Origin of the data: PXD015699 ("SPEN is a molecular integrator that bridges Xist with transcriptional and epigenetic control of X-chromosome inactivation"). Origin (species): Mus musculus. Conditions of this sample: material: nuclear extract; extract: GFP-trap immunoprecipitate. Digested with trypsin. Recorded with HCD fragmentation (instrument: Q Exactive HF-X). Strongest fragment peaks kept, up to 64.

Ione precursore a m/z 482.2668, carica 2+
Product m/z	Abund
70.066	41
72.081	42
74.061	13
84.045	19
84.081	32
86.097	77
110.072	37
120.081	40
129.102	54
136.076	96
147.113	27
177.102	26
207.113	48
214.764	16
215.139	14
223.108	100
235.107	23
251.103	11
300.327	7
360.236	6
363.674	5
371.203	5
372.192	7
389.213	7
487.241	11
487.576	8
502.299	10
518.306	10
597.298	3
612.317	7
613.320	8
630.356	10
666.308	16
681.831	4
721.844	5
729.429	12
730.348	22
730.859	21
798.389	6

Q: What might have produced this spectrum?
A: AYVQIQNK
How sure: very high

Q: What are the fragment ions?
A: y1 (147.113), y3 (389.213), y4 (502.299), y5 (630.356), y6 (729.429), b2 (235.107), y1-H2O (129.102), y3-H2O (371.203), y3-NH3 (372.192), a2 (207.113), imm. V (72.081), imm. Q-NH3 (84.045), imm. K-NH3 (84.081), imm. L/I (86.097), imm. Y (136.076)

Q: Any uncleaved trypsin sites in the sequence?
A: Missed cleavages: none.